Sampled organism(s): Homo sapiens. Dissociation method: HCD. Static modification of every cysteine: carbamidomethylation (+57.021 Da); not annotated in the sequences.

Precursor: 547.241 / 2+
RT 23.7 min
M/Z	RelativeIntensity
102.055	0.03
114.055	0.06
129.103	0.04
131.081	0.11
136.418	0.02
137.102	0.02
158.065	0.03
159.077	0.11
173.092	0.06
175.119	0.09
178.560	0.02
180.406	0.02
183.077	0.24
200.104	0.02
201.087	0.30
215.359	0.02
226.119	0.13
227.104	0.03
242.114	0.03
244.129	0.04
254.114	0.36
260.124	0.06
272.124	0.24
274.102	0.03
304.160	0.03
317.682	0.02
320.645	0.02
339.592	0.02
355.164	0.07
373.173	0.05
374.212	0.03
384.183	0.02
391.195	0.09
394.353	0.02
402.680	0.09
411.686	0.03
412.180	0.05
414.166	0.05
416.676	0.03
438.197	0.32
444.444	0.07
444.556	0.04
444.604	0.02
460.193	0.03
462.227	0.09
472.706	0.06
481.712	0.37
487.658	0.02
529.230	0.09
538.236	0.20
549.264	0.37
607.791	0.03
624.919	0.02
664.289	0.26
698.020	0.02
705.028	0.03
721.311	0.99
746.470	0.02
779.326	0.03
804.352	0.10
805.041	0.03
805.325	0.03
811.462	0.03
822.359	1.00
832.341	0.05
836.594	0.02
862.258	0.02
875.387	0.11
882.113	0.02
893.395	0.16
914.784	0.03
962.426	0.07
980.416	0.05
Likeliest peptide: [+42.0106]-ASATGDSASER
Confidence in the match: 0.99
Mods: acetylation on the N-terminus
Formula: C41H68N14O21
Protein match: Probable ATP-dependent RNA helicase DDX17 (DDX17, Q92841)
Position in protein: 25-35
Species: Homo sapiens
Order taken from the database: none
Interpreted peaks: 822.359 [y8] | 721.311 [y7] | 481.712 [y10-H2O^2] | 549.264 [y5] | 254.114 [b3-H2O] | 438.197 [y9-H2O^2] | 201.087 [b2] | 664.289 [y6] | 183.077 [b2-H2O] | 272.124 [b3] | 538.236 [parent-H2O^2] | 893.395 [y9] | 875.387 [y9-H2O] | 159.077 [SA internal] | 131.081 [SA-CO internal] | 804.352 [y8-H2O] | 175.119 [y1] | 391.195 [y3] | 462.227 [y4] | 402.680 [y8-H2O^2] | 962.426 [y10-H2O] | 355.164 [b4-H2O] | 114.055 [b1] | 260.124 [SAT internal] | 173.092 [a2] | 412.180 [b5-H2O] | 373.173 [b4] | 244.129 [a3] | 274.102 [TGD internal] | 242.114 [SAT-H2O internal] | 304.160 [y2] | 805.325 [y8-NH3] | 102.055 [E immonium] | 411.686 [y8^2]